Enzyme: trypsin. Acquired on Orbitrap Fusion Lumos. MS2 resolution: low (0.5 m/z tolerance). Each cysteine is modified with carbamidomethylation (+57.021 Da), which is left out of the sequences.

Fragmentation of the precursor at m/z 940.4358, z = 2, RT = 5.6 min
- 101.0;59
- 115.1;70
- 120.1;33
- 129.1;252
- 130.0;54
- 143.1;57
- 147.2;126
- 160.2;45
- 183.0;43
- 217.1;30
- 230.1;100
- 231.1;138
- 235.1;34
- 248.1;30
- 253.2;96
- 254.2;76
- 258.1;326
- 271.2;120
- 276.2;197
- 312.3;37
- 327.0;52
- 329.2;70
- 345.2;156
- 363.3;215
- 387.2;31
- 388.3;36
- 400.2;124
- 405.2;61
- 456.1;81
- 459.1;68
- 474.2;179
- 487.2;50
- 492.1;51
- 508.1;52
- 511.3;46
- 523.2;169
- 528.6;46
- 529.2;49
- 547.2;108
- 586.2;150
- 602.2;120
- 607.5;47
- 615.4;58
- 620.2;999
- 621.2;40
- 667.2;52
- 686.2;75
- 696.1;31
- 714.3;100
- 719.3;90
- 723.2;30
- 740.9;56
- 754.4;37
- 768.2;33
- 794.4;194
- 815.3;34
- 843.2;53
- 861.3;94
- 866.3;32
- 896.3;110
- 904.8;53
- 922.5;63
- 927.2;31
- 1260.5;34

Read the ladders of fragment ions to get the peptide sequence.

For the precursor at m/z 940.4358 in charge state 2+, the neutral mass is 1878.857 Da.

Start at 19.018 (water plus a proton) and follow the y series from the C-terminus:
y1 147.2: +128.2 = K/Q
y2 276.2: +129.0 = E
y3 363.3: +87.1 = S
y4 523.2: +159.9 = C(+57.02)
y5 620.2: +97.0 = P
y6 719.3: +99.1 = V
y7 866.3: +147.0 = F
Whole peptide (MH+) minus the last y ion: 1013.6 = a gap (residues unknown)

b series, N-terminal residue first, counted from a proton (1.007):
b2 143.1: +142.1 = maybe A + A
b3 271.2: +128.1 = K/Q
b4 400.2: +129.0 = E
b5 547.2: +147.0 = F
b(n) 1260.5: +713.3 = a gap (residues unknown)

Given the precursor mass, the b ion at 547.2 and the y ion at 866.3 break bonds that are 467.4 apart: a gap (residues unknown)

These steps get as far as [gap 142.1](K/Q)EF[gap 467.4]FVPCSE(K/Q), leaving the gaps open.

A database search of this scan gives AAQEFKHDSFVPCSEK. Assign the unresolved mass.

142.1: AA, 142.074 by calculation
467.4: KHDS, 467.213 by calculation
The peptide's calculated mass is 1878.857 Da.

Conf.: almost certain, 99%
What each peak is: 115.1 [a2]; 120.1 [imm(F)]; 129.1 [y1-H2O]; 143.1 [b2]; 147.2 [y1]; 253.2 [b3-H2O]; 258.1 [y2-H2O]; 271.2 [b3]; 276.2 [y2]; 345.2 [y3-H2O]; 363.3 [y3]; 400.2 [b4]; 523.2 [y4]; 529.2 [b5-H2O]; 547.2 [b5]; 602.2 [y5-H2O]; 620.2 [y5]; 621.2 [y5+i]; 719.3 [y6]; 740.9 [y12^2]; 794.4 [b7-H2O]; 866.3 [y7]; 1260.5 [b11]